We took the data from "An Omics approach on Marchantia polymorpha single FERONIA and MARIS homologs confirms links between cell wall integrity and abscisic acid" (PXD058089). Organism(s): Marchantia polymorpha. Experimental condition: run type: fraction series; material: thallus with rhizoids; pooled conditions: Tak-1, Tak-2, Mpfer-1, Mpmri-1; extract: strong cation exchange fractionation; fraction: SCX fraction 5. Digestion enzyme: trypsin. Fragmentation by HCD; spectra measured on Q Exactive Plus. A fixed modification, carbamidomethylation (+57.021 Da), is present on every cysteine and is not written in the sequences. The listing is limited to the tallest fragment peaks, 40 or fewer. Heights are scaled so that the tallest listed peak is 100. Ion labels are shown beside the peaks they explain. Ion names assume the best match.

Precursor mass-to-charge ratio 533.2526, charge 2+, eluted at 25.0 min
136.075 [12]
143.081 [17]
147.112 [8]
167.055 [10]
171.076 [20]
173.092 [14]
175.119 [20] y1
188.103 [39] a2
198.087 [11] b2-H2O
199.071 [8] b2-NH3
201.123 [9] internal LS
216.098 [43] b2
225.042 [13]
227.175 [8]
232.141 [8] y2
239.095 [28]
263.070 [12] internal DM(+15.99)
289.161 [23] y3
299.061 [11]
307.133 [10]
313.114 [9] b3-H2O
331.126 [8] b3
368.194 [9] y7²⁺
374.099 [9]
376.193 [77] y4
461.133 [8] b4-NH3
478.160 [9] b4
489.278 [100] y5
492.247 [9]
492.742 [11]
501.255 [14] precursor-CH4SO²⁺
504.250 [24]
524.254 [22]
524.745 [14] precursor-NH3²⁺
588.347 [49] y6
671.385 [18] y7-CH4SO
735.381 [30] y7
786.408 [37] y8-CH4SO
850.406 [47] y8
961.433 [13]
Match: NTDM(+15.99)VLSGGR
Match confidence: high
Not ruled out: none found
Elemental formula: C41H72N14O17S
Precursor mass error: -1.3 ppm
Matched intensity: 72%
Organism: Marchantia polymorpha